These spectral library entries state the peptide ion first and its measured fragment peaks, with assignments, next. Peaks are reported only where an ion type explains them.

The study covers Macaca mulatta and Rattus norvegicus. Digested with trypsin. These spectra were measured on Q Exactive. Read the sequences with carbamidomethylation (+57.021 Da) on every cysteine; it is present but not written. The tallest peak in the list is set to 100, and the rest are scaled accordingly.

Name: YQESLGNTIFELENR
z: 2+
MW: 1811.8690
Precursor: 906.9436
> 136.075 98 = imm Y;
> 175.118 7 = y1;
> 216.097 7 = int. NT;
> 244.092 25 = int. EN;
> 258.108 8 = int. QE;
> 275.102 22 = b2-NH3;
> 289.161 19 = y2;
> 292.128 54 = b2;
> 357.175 5 = int. LEN;
> 418.206 13 = y3;
> 421.169 21 = b3;
> 490.194 7 = b4-H2O;
> 531.288 26 = y4;
> 660.333 19 = y5;
> 807.398 48 = y6;
> 920.479 26 = y7;
> 1021.537 18 = y8;
> 1135.572 20 = y9;
> 1175.570 9 = y10-NH3;
> 1192.590 100 = y10;
> 1305.677 23 = y11;
> 1392.714 43 = y12;
> 1503.746 16 = y13-H2O;
> 1521.756 45 = y13
Match probability: 0.99

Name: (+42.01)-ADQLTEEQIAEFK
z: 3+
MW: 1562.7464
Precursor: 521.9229
> 114.055 42 = b1;
> 120.081 32 = imm F;
> 129.102 57 = y1-H2O;
> 130.086 29 = y1-NH3;
> 147.112 46 = y1;
> 157.133 15 = int. IA-CO;
> 185.128 6 = int. IA;
> 187.144 6 = int. LT-CO;
> 197.127 14 = int. LT-H2O;
> 201.086 18 = a2;
> 203.102 18 = int. TE-CO;
> 213.086 5 = int. TE-H2O;
> 214.153 6 = int. QL-CO;
> 215.138 15 = int. LT;
> 229.081 28 = b2;
> 231.098 13 = int. TE;
> 240.097 15 = int. EQ-H2O;
> 242.149 4 = int. QL;
> 244.092 88 = int. DQ;
> 258.107 6 = int. EQ;
> 276.170 6 = y2-H2O;
> 294.180 85 = y2;
> 296.159 3 = int. IAE-H2O;
> 314.171 5 = int. IAE;
> 357.138 39 = b3;
> 357.177 5 = int. DQL;
> 359.198 6 = y6-H2O²⁺;
> 360.138 5 = int. TEE;
> 369.138 5 = int. EEQ-H2O;
> 387.148 4 = int. EEQ;
> 405.214 22 = y3-H2O;
> 423.223 18 = y3;
> 470.223 22 = b4;
> 494.260 100 = y4;
> 553.260 13 = b5-H2O;
> 571.271 7 = b5;
> 607.344 51 = y5;
> 682.303 6 = b6-H2O;
> 718.375 21 = y6-NH3;
> 735.402 18 = y6;
> 864.448 20 = y7;
> 976.466 4 = y8-NH3;
> 993.490 11 = y8;
> 1094.528 13 = y9
Match probability: 0.99

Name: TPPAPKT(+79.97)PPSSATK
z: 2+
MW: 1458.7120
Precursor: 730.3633
> 129.102 33 = y1-H2O;
> 130.086 4 = y1-NH3;
> 141.102 6 = int. PA-CO;
> 147.112 10 = y1;
> 155.081 5 = int. AT-H2O;
> 169.097 7 = int. PA;
> 171.112 58 = a2;
> 173.092 2 = int. AT;
> 181.097 4 = b2-H2O;
> 199.107 30 = b2;
> 226.155 17 = int. PK;
> 230.148 4 = y2-H2O;
> 248.159 10 = y2;
> 266.149 7 = int. PPA;
> 278.149 20 = b3-H2O;
> 296.159 10 = b3;
> 319.197 2 = y3;
> 339.201 5 = a4;
> 349.186 7 = b4-H2O;
> 367.197 23 = b4;
> 406.230 4 = y4;
> 491.296 6 = int. PPAPK;
> 498.273 4 = y10-H3PO4²⁺;
> 547.266 11 = y10²⁺;
> 574.336 7 = b6-H2O;
> 582.324 2 = y12-H3PO4²⁺;
> 590.313 5 = y6;
> 592.341 4 = b6;
> 630.850 13 = y13-H3PO4²⁺;
> 631.308 9 = y12²⁺;
> 669.355 14 = y7-H2O;
> 670.832 2 = y13-H2O²⁺;
> 675.380 19 = b7-H3PO4;
> 679.839 24 = y13²⁺;
> 681.372 39 = prec-H3PO4²⁺;
> 687.365 100 = y7;
> 721.855 8 = prec-NH3²⁺;
> 770.404 19 = y8-H3PO4;
> 995.551 12 = y10-H3PO4;
> 1066.581 2 = y11-H3PO4;
> 1093.528 22 = y10;
> 1163.642 16 = y12-H3PO4;
> 1243.606 2 = y12-H2O;
> 1244.594 3 = y12-NH3;
> 1261.617 23 = y12
Match probability: 0.99

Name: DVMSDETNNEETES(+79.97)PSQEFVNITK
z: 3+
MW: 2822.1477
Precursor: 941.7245
> 200.138 8 = int. NI-CO;
> 203.065 7 = int. SD;
> 213.085 8 = int. ET-H2O;
> 215.101 98 = b2;
> 217.080 5 = int. DE-CO;
> 219.079 13 = int. MS;
> 228.132 6 = int. NI;
> 229.091 5 = int. NN;
> 230.148 15 = y2-H2O;
> 231.094 7 = int. ET;
> 244.090 7 = int. NE;
> 245.075 9 = int. DE;
> 248.159 82 = y2;
> 316.093 12 = int. MSD-H2O;
> 332.106 12 = int. SDE;
> 334.104 18 = int. MSD;
> 346.142 25 = b3;
> 361.185 5 = int. FVN;
> 361.241 25 = y3;
> 373.133 6 = int. NEE;
> 433.168 12 = b4;
> 458.260 9 = y4-NH3;
> 459.178 8 = int. ETNN;
> 460.166 5 = int. DETN;
> 463.145 9 = int. MSDE;
> 475.284 100 = y4;
> 480.757 5 = y8-H2O²⁺;
> 530.185 6 = b5-H2O;
> 548.194 7 = b5;
> 573.288 5 = y10-NH3²⁺;
> 574.351 39 = y5;
> 581.805 24 = y10²⁺;
> 616.314 34 = y11-H3PO4²⁺;
> 659.224 7 = b6-H2O;
> 677.240 11 = b6;
> 721.419 58 = y6;
> 760.276 6 = b7-H2O;
> 832.449 6 = y7-H2O;
> 850.461 56 = y7;
> 961.497 12 = y8-NH3;
> 978.517 27 = y8;
> 1048.525 5 = y9-NH3;
> 1065.552 34 = y9;
> 1118.386 6 = b10-NH3;
> 1135.403 8 = b10;
> 1162.603 45 = y10;
> 1231.633 16 = y11-H3PO4;
> 1247.437 6 = b11-NH3;
> 1329.606 9 = y11;
> 1360.669 29 = y12-H3PO4;
> 1461.716 32 = y13-H3PO4;
> 1559.685 8 = y13;
> 1590.756 17 = y14-H3PO4;
> 1719.803 8 = y15-H3PO4
Match probability: 0.99